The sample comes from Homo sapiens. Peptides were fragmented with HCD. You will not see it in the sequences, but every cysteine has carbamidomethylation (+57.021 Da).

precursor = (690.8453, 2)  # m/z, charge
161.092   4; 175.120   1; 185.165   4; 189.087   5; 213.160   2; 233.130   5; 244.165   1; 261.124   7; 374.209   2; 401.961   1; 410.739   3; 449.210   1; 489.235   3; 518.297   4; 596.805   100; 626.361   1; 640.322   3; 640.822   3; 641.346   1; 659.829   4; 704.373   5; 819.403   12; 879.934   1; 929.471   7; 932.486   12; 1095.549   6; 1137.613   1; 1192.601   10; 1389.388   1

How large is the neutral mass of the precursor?
1379.676 Da [(m/z − 1.00728) × 2].

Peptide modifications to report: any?
Nope.

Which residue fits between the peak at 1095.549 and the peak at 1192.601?
Difference 97.052, in line with proline (P) (residue mass 97.053).

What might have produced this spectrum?
TSPYLDWTIER
Confidence in the match: 99%

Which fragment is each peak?
161.09 [a2], 175.12 [y1], 189.09 [b2], 233.13 [internal PY-CO], 261.12 [internal PY], 374.21 [internal PYL], 449.21 [b4], 489.24 [internal PYLD], 518.30 [y4], 596.81 [y9++], 640.32 [y10++], 640.82 [y10++ isotope], 704.37 [y5], 819.40 [y6], 932.49 [y7], 1095.55 [y8], 1192.60 [y9]

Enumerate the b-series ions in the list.
b2 and b4.